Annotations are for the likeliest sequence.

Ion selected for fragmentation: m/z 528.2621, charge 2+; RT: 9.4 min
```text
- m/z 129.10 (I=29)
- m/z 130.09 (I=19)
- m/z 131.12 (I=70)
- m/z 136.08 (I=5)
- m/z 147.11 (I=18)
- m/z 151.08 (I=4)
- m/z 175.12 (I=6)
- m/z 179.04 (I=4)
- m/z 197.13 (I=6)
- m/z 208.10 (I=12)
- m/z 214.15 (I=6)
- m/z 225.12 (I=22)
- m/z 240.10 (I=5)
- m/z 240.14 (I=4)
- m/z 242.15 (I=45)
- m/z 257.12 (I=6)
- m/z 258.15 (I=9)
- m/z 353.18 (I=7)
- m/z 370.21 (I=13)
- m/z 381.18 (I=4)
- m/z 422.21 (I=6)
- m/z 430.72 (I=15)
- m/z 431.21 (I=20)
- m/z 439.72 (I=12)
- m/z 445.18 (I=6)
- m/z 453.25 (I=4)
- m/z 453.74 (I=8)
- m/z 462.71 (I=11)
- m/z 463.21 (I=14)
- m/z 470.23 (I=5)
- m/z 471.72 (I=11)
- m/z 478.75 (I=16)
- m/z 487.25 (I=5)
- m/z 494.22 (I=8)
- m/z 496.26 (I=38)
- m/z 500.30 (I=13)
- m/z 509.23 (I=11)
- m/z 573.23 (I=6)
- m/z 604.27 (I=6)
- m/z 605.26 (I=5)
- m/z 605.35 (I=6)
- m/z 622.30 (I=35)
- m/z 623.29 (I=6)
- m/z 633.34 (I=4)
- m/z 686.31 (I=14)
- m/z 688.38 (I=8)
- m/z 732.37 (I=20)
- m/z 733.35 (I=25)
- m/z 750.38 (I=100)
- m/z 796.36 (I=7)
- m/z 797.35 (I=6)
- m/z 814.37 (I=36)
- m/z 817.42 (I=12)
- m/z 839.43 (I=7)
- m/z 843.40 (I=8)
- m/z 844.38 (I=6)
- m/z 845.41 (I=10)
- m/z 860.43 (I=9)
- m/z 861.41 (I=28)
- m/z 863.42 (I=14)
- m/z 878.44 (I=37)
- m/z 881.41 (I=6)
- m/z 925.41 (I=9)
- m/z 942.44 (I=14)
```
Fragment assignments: y1+ at 147.11; y3+ at 445.18; y4+ at 573.23; y5+ at 686.31; y6+ at 814.37; y7+ at 942.44; y7++ at 471.72; b2+ at 242.15; b3+ at 370.21; y1-H2O+ at 129.10; y1-NH3+ at 130.09; y3-CH4SO+ at 381.18; y4-CH4SO+ at 509.23; y6-CH4SO+ at 750.38; y6-H2O+ at 796.36; y6-NH3+ at 797.35; y7-CH4SO+ at 878.44; y7-NH3+ at 925.41; y7-CH4SO++ at 439.72; y7-H2O++ at 462.71; y7-NH3++ at 463.21; b2-NH3+ at 225.12; b3-NH3+ at 353.18; b7-CH4SO+ at 845.41; a2+ at 214.15; precursor-CH4SO++ at 496.26
Putative IDs:
  LQQLQM[+15.9949]EK and a sodium ion in place of a proton (+21.982 Da), position not fixed by the fragments (confidence 90%)

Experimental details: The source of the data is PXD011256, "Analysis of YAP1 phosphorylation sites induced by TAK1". The sample was obtained from Homo sapiens. Conditions of this sample: strain: HEK293T; material: cells; genotype: Flag-YAP with HA-TAK1 overexpression; extract: anti-Flag immunoprecipitate (YAP). Proteins were digested with trypsin. The instrument in this experiment was LTQ Orbitrap Elite; ions were fragmented by HCD.